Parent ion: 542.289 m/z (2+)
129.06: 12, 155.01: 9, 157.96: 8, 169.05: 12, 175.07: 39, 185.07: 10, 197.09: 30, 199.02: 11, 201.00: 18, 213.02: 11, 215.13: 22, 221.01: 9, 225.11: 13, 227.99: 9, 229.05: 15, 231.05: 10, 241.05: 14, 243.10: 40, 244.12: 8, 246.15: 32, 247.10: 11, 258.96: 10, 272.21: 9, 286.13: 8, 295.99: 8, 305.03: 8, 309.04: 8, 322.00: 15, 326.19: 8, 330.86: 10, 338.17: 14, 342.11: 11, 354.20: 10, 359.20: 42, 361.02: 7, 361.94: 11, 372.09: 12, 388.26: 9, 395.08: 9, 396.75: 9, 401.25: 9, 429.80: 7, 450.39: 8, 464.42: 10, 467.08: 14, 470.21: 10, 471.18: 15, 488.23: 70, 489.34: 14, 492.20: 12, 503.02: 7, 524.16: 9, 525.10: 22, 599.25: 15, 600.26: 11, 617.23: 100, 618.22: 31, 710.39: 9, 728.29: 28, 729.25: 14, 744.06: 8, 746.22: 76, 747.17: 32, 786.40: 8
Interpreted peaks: y1 (175.07), y2 (246.15), y3 (359.20), y4 (488.23), y5 (617.23), y5++ (309.04), y6 (746.22), b2 (225.11), b3 (338.17), y1-NH3 (157.96), y2-NH3 (229.05), y4-H2O (470.21), y4-NH3 (471.18), y5-H2O (599.25), y6-H2O (728.29), a2 (197.09), y4 isotope (489.34), y5 isotope (618.22), y6 isotope (747.17)
Shortlist:
- [Ammonia-loss]-QLLEEELAR, probability 0.99
Share of listed intensity explained: 54%
Bonds covered: 7 of 8
Protein match: Plectin (Plec, P30427)
Protein positions: 1870-1878
Taxon: Rattus norvegicus
Measured neutral mass: 1082.563 Da
Stretches of unproven order: Q1-L2

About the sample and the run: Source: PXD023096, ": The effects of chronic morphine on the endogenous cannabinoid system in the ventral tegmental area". In terms of species, the sample is from Rattus norvegicus. Conditions of this sample: strain: Sprague Dawley; material: ventral tegmental area tissue; extract: RIPA lysate, SDS-PAGE in-gel trypsin digest. MS instrument: Orbitrap Fusion Lumos. Fragment tolerance: 0.5 m/z.